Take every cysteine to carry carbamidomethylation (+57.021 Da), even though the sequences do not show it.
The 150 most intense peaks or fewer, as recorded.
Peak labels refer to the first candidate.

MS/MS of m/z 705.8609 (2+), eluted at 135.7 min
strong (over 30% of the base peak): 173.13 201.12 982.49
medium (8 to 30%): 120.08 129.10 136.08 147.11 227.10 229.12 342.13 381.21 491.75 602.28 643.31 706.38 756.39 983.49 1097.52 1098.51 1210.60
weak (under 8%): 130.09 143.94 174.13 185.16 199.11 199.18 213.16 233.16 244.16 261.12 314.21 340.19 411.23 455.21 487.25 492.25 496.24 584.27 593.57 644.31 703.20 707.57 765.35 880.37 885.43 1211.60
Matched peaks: y1 +K 147.11; y3 +YA 381.21; y4 +D 496.24; y5 +F 643.31; y6 +I 756.39; y7 +E 885.43; y8 +P 982.49; y8^2+ 491.75; y9 +D 1097.52; y10 +I 1210.60; b2 +SL 201.12; b3 +I 314.21; y1-H2O 129.10; y1-NH3 130.09; b4-H2O 411.23; a2 173.13; PE-CO internal 199.11; PE internal 227.10; ID internal 229.12; PEI internal 340.19; DPE internal 342.13; IDPE internal 455.21; PEIF internal 487.25; PEIFD internal 602.28; PEIFDY internal 765.35; imm F 120.08; imm Y 136.08; a2 iso1 174.13; y8^2+ iso1 492.25; y5 iso1 644.31; y8 iso1 983.49; y9 iso1 1098.51; y10 iso1 1211.60
Possible peptides: {"SLIDPEIFDYAK": 0.99}
Modified residues: none
Formula: C66H99N13O21
Calculated mass: 1409.7078 Da
Explained intensity: 90%
Protein match: L-seryl-tRNA(Sec) selenium transferase (selA, B9L5S9)
Location: 87-98
Precursor neutral mass: 1409.707 Da

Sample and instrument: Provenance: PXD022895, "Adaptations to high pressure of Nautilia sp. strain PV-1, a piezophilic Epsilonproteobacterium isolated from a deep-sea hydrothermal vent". The sample under study is from Nautilia sp. PV-1. Experimental condition: strain: PV-1; material: cells; genome: NZ_CP026530. For digestion, trypsin was used. The instrument used was Q Exactive HF.